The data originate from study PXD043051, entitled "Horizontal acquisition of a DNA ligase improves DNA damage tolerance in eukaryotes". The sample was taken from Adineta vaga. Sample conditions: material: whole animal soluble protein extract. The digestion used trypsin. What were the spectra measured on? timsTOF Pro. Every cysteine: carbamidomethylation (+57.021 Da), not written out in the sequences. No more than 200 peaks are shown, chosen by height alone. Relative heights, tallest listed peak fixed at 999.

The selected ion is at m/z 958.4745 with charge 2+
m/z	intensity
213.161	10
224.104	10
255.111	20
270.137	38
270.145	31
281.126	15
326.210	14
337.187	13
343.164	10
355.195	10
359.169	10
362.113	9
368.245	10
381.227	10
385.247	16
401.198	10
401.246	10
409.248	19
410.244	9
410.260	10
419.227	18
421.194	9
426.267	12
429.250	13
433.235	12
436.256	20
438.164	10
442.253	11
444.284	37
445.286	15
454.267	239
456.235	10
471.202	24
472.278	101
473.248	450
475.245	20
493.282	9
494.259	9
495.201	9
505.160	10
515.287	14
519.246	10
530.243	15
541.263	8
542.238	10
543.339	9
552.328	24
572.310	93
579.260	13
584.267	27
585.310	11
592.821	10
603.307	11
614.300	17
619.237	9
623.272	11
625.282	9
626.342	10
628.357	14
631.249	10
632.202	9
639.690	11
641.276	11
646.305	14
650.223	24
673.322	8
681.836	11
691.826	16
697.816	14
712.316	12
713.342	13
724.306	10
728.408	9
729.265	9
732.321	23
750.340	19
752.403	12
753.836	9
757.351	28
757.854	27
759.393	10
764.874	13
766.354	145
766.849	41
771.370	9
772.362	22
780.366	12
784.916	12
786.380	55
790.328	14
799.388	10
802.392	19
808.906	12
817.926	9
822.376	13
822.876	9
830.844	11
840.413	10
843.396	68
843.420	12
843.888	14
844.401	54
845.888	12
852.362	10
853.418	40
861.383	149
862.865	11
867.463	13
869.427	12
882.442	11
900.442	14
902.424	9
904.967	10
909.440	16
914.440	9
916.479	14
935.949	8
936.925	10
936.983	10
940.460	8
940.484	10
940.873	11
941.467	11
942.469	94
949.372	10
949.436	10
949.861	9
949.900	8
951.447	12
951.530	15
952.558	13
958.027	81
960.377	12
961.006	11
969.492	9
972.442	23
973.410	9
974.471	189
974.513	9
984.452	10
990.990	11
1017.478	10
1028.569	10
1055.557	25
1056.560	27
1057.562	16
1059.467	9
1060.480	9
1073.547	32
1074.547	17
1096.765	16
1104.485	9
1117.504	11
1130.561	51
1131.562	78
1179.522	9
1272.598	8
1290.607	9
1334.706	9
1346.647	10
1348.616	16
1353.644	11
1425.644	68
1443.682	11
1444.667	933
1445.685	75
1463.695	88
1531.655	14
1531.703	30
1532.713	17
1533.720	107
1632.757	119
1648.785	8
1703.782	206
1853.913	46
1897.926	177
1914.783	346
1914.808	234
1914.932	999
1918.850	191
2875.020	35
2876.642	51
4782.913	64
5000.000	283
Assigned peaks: 473.248 is y4; 572.310 is y5; 861.383 is y7; 974.471 is y8; 1073.547 is y9; 1130.561 is y10; 1290.607 is y11; 1444.667 is y13; 1531.703 is y14; 766.354 is y14 2+; 1632.757 is y15; 1703.782 is y16; 213.161 is b2; 385.247 is b4; 472.278 is b5; 626.342 is b7; 786.380 is b8; 843.396 is b9; 942.469 is b10; 1055.557 is b11; 1443.682 is b14; 359.169 is y3-NH3; 1272.598 is y11-H2O; 757.351 is y14-H2O 2+; 454.267 is b5-H2O; 444.284 is a5; 471.202 is internal CVPN; 445.286 is a5 isotope; 757.854 is y14-H2O 2+ isotope; 766.849 is y14 2+ isotope; 844.401 is b9 isotope; 1056.560 is b11 isotope; 1057.562 is b11 2nd isotope; 1074.547 is y9 isotope; 1532.713 is y14 isotope
Call: VIATSPGCGVIECVPNSR (confidence 0.99)
Modified residues: only the fixed ones
Matched intensity: 42%
Cleavages seen: 11 of 17
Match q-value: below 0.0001
Observed mass: 1914.934 Da
Stretches of unproven order: V1-I2, P6-G7, E12-C13, P15-R18